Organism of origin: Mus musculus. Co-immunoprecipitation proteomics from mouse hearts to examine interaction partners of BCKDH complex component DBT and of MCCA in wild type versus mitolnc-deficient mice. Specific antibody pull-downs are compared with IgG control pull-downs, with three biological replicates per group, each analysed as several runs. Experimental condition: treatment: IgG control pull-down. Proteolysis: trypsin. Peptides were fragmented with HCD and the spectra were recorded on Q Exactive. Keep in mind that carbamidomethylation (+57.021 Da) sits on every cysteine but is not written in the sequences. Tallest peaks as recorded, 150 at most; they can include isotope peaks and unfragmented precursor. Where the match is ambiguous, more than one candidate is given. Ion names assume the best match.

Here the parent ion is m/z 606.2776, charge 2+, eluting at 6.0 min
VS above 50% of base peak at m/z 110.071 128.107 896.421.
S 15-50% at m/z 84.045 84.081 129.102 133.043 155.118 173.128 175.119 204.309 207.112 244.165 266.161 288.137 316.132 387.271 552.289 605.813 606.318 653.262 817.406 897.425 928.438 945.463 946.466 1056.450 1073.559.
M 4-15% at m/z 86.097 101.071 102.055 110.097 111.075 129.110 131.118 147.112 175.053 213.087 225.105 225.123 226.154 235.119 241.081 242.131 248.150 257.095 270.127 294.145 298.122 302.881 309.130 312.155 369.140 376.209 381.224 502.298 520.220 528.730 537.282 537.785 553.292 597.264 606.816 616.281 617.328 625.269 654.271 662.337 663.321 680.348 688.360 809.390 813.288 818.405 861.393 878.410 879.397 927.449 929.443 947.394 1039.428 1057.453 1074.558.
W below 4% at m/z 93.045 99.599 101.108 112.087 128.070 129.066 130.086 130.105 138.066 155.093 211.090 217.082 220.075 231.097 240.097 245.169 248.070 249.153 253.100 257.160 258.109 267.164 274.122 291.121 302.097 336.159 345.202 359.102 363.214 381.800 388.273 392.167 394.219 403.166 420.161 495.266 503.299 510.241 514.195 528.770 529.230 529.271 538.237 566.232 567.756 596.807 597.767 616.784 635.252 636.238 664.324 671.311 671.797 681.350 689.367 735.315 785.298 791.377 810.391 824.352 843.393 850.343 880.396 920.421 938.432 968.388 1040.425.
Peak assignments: 147.112 y(1) +K, 244.165 y(2) +P, 381.224 y(3) +H, 495.266 y(4) +N, 552.289 y(5) +G, 680.348 y(6) +Q, 809.390 y(7) +E, 896.421 y(8) +S, 1056.450 y(9) +C, 528.730 y(9) 2+, 316.132 b(2) +[Acetyl]-LC, 403.166 b(3) +S, 968.388 b(8), 129.102 y(1)-H2O, 130.086 y(1)-NH3, 226.154 y(2)-H2O, 363.214 y(3)-H2O, 663.321 y(6)-NH3, 791.377 y(7)-H2O, 878.410 y(8)-H2O, 879.397 y(8)-NH3, 1039.428 y(9)-NH3, 520.220 y(9)-NH3 2+, 298.122 b(2)-H2O, 514.195 b(4)-H2O, 128.107 a(1), 288.137 a(2), 217.082 int(SE), 220.075 int(CS-CO), 235.119 int(HP), 240.097 int(EQ-H2O), 248.070 int(CS), 258.109 int(EQ), 309.130 int(GNH), 84.045 E-H2O immonium, 84.081 K-NH3 immonium, 86.097 L/I immonium, 101.071 Q immonium, 101.108 K immonium, 102.055 E immonium, 110.071 H immonium, 133.043 C(cam) immonium, 111.075 H immonium isotope, 129.110 a(1) isotope, 130.105 y(1)-H2O isotope, 245.169 y(2) isotope, 529.230 y(9) 2+ isotope, 553.292 y(5) isotope, 664.324 y(6)-NH3 isotope, 681.350 y(6) isotope, 810.391 y(7) isotope, 880.396 y(8)-NH3 isotope, 897.425 y(8) isotope, 1040.425 y(9)-NH3 isotope, 1057.453 y(9) isotope
Peptide candidates:
#1 [Acetyl]-LCSEQGNHPK, likely, 80%
#2 something else, unlikely, 20%